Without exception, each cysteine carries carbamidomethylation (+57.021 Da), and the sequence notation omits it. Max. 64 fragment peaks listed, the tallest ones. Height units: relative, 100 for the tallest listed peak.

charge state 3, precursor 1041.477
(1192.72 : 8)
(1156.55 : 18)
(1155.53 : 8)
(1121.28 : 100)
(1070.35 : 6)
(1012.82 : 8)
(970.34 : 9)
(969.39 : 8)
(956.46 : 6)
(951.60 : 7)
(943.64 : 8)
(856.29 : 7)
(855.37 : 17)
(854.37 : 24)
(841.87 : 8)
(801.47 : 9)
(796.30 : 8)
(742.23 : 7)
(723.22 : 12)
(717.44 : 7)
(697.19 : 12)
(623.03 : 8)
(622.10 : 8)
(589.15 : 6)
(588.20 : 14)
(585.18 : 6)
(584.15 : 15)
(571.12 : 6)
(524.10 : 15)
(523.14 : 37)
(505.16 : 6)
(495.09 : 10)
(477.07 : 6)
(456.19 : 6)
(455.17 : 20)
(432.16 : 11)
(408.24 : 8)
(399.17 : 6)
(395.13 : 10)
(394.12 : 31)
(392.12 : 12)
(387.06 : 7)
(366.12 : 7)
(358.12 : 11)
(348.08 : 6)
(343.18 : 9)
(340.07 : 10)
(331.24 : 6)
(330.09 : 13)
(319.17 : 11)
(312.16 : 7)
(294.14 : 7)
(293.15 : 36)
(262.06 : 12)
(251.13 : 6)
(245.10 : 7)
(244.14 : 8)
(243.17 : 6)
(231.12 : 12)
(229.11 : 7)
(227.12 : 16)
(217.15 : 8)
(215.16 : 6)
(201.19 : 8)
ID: DDYEVTCPELDELVFAAWDHEGVIGSR
Match confidence: 0.99
Could also be: -
Molecular formula: C137H200N34O48S; Calculated mass: 3121.3975 Da; Intensity explained: 34%; Bonds covered: 13 of 26; Species: Bacillus subtilis; Precursor neutral mass: 3121.409 Da
Assigned peaks:
231.12,b2
244.14,y2-H2O
262.06,y2
319.17,y3
366.12,a3
394.12,b3
395.13,b3 iso1
432.16,y4
495.09,a4
505.16,b4-H2O
523.14,b4
524.10,b4 iso1
588.20,y6
589.15,y6 iso1
622.10,b5
717.44,y7
723.22,b6
854.37,y8
969.39,y9
1155.53,y10

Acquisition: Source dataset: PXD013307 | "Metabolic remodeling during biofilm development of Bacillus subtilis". In terms of species, the sample is from Bacillus subtilis subsp. subtilis NCIB 3610 = ATCC 6051 = DSM 10. Conditions of this sample: strain: NCIB 3610; material: pellicle biofilm cells; time: 28 h. Protease: trypsin. Precursor fragmentation: HCD. MS2 resolution: low (0.5 m/z tolerance).